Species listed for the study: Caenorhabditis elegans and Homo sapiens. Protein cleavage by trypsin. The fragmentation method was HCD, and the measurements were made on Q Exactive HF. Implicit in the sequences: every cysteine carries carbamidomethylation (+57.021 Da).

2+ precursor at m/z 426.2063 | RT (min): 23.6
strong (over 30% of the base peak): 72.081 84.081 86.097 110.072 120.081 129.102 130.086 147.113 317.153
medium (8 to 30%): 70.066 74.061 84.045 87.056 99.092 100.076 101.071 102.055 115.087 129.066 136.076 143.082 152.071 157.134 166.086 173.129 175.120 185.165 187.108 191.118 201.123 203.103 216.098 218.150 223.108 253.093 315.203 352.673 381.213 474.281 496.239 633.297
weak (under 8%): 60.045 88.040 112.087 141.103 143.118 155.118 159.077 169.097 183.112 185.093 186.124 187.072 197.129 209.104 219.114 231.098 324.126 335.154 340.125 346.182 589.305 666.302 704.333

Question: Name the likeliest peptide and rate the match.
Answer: FAHDSFK
P(correct): 95%

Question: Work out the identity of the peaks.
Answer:
mz,ion
60.045,imm(S)
84.081,imm(K-NH3)
88.040,imm(D)
110.072,imm(H)
120.081,imm(F)
129.102,y1-H2O
130.086,y1-NH3
147.113,y1
191.118,a2
219.114,b2
317.153,y5++
340.125,HDS internal
352.673,y6++
381.213,y3
496.239,y4
633.297,y5
704.333,y6

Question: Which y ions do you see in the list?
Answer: y1, y3, y4, y5 and y6.

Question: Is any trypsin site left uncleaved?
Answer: The peptide contains none.